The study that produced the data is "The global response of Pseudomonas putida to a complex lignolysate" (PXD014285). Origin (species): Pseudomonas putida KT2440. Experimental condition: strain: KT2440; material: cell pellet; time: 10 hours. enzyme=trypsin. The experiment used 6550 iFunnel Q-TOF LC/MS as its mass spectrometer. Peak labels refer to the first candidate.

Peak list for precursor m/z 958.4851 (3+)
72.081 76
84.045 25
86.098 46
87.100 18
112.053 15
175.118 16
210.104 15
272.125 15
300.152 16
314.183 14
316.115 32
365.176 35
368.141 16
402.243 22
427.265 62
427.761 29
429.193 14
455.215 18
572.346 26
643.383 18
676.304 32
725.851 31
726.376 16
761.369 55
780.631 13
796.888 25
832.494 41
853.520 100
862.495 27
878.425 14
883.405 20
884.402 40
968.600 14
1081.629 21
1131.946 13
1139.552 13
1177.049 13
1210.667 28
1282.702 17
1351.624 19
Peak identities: 175.118 (y1 +R); 402.243 (y3 +LN); 572.346 (y5 +AV); 643.383 (y6 +A); 853.520 (y8 +PI); 427.265 (y8++); 1081.629 (y10 +DL); 1210.667 (y11 +E); 316.115 (b3 +EGE); 429.193 (b4 +L); 883.405 (b8); 1351.624 (b12); 300.152 (internal-GEL); 72.081 (imm V); 84.045 (imm E-H2O); 86.098 (imm L/I)
Hits:
#1 EGELPEDLPEIEVAAAEDLPIAAVLNR (probable, 90%)
Calculated mass: 2872.4706 Da
Precursor mass error: -12.9 ppm
Matched intensity: 50%
Cleavages seen: 11 of 26
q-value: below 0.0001
Protein match: Tyrosine--tRNA ligase (tyrS, Q88QQ2)
Location: 318-344
Protein's organism: Pseudomonas putida
Order taken from the database: E1-E3, P5-L8, P9-E12, V13-A16, D18-L19, P20-I21, A23-V24, L25-N26